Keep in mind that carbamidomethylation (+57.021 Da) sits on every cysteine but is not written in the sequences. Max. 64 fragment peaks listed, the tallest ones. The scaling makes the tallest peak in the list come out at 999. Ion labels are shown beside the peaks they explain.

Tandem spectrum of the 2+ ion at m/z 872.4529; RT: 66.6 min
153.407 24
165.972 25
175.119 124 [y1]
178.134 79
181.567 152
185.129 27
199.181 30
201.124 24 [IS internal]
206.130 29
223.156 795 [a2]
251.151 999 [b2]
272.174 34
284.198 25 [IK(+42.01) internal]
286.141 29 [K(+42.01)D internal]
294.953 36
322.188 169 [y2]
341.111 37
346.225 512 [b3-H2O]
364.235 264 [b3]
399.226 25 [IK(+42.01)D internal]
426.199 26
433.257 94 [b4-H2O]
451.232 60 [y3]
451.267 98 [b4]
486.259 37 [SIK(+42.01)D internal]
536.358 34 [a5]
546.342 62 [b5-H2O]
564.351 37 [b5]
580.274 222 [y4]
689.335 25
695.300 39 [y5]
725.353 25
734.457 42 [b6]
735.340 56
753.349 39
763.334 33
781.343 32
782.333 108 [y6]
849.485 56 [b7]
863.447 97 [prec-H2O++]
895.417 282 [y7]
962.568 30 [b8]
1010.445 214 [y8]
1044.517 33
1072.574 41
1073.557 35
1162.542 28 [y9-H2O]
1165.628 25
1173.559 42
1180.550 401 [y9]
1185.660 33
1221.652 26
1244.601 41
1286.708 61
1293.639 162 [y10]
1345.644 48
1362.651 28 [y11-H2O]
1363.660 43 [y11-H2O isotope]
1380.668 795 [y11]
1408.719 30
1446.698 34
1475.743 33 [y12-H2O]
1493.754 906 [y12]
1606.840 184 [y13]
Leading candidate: HLISIK(+42.01)DLSDEEFR
Confidence: 99%
Modifications: acetylation on K6 | Elemental formula: C77H122N20O26 | Precursor error: +4.2 ppm | Matched intensity: 86% | Bond coverage: 13 of 13 | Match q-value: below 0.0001 | Source protein: Ornithine carbamoyltransferase (ARG3, P05150) | Position in protein: 13-26 | Measured neutral mass: 1742.891 Da | Stretches of unproven order: none

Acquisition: Organism of origin: Saccharomyces cerevisiae. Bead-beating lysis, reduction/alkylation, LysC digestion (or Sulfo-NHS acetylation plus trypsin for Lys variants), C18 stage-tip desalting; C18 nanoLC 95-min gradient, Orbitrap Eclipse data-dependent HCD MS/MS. Experimental condition: material: cells; medium: medium lacking leucine and uracil. The peptides result from digestion with trypsin. Precursors were fragmented using HCD; instrument: Orbitrap Eclipse.